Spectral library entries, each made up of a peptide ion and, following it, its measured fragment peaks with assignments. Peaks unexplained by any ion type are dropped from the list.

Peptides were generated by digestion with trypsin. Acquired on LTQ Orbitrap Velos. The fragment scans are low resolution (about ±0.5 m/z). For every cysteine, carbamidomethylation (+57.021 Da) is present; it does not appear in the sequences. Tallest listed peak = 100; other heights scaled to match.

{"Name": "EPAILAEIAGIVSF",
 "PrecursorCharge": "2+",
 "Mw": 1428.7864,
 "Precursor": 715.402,
 "peaks": [[252.97, 25, "y2"], [352.20, 32, "y3"], [506.26, 16, "b5-H2O"], [522.36, 11, "y5"], [524.28, 8, "b5"], [593.37, 31, "y6"], [594.41, 9, "y6+i"], [595.33, 12, "b6"], [688.47, 26, "y7-H2O"], [724.22, 16, "b7"], [835.47, 9, "y8"], [837.52, 43, "b8"], [838.53, 15, "b8+i"], [906.54, 10, "y9"], [908.54, 17, "b9"], [909.48, 9, "b9+i"], [965.41, 13, "b10"], [1078.53, 100, "b11"], [1079.59, 52, "b11+i"], [1177.62, 75, "b12"], [1178.64, 48, "b12+i"]]}
Confidence in the match: highly likely